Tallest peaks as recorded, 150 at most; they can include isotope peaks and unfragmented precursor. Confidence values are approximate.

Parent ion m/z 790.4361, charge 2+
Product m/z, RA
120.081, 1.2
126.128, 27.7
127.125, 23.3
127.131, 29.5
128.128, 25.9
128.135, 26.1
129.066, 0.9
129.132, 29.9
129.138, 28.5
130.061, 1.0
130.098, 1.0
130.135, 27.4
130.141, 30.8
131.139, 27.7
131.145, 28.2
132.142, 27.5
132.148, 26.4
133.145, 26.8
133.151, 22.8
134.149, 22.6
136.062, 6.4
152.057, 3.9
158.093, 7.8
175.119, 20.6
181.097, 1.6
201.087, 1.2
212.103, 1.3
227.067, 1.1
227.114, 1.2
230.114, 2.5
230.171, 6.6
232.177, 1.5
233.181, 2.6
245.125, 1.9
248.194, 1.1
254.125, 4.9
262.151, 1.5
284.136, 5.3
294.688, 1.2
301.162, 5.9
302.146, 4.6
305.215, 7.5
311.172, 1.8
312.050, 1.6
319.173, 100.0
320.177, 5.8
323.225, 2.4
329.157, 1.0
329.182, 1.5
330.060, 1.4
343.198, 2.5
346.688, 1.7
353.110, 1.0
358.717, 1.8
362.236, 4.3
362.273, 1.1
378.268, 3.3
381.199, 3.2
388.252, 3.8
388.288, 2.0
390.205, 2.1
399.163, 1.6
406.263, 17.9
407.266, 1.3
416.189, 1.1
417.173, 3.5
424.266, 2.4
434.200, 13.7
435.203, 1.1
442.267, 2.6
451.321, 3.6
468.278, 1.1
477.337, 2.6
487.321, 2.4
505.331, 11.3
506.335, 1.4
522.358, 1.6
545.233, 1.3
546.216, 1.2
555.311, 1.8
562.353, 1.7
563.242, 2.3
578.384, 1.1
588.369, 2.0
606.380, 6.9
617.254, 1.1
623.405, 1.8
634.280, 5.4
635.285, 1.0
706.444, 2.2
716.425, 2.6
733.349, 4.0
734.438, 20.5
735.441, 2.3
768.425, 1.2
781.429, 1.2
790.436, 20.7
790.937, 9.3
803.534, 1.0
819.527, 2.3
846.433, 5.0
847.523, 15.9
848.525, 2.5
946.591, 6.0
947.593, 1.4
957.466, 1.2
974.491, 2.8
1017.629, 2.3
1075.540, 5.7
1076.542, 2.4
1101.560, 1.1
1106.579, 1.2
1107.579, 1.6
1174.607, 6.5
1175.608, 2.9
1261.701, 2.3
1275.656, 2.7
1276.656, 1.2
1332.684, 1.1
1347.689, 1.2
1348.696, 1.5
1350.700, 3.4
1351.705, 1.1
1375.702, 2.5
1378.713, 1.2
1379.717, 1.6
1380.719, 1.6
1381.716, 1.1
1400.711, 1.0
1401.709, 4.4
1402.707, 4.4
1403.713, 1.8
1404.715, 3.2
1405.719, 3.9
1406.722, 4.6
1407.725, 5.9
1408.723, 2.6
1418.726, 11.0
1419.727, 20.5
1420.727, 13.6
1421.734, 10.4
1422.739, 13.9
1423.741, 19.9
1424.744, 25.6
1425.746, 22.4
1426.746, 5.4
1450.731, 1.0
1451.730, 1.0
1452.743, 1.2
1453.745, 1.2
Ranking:
#1 [TMTpro]-TVTQLVAEDGSR (very strong, 99%)
PTMs: a TMTpro tag on the N-terminus; Precursor error: +2.4 ppm; Share of listed intensity explained: 74%; Bond coverage: 11 of 11; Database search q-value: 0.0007; Neutral mass: 1578.858 Da
Identified fragments: 319.17: y3; 130.14: reporter ion; 129.13: reporter ion; 127.13: reporter ion; 129.14: reporter ion; 131.15: reporter ion; 131.14: reporter ion; 126.13: reporter ion; 132.14: reporter ion; 130.14: reporter ion; 133.15: reporter ion; 132.15: reporter ion; 128.14: reporter ion; 128.13: reporter ion; 127.13: reporter ion; 133.15: reporter ion; 134.15: reporter ion; 790.44: prec²⁺; 175.12: y1; 734.44: b4; 406.26: b1; 847.52: b5; 434.20: y4; 505.33: b2; 790.94: prec²⁺+i; 158.09: y1-NH3; 305.22: tag ion; 606.38: b3; 1174.61: y11; 946.59: b6; 301.16: y3-H2O; 320.18: y3+i; 1075.54: y10; 634.28: y6; 846.43: y8; 302.15: y3-NH3; 733.35: y7; 417.17: y4-NH3; 378.27: a1; 1175.61: y11+i; 974.49: y9; 477.34: a2; 716.43: b4-H2O; 442.27: int VTQL; 230.11: int TQ; 848.53: b5+i; 343.20: int TQL; 1076.54: y10+i; 487.32: b2-H2O; 563.24: y5; 819.53: a5; 735.44: b4+i; 1261.70: b9; 1017.63: b7; 706.44: a4; 588.37: b3-H2O; 245.13: y2-NH3; 311.17: int VTQ-H2O; 329.18: int VTQ; 262.15: y2; 506.34: b2+i; 947.59: b6+i; 212.10: int TQ-H2O; 545.23: y5-H2O; 407.27: b1+i; 781.43: prec-H2O²⁺; 957.47: y9-NH3; 546.22: y5-NH3; 201.09: int AE; 617.25: y6-NH3; 435.20: y4+i; 416.19: y4-H2O; 578.38: a3; 635.29: y6+i

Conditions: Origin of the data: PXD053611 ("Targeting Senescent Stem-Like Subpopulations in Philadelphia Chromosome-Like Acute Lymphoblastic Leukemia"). The biological source of the sample is Mus musculus. Conditions of this sample: run type: fraction series; material: leukemia cells from xenograft; health: CRLF2-rearranged Ph-like B-cell acute lymphoblastic leukemia; treatment: ruxolitinib in vivo; extract: TiO2 phosphopeptide enrichment; mixed channels: ruxolitinib 0, 3, 7, 28, 56 days in two xenograft models; fraction: 3. Enzymatic digestion was performed using trypsin. MS instrument: Q Exactive HF | fragmentation: HCD.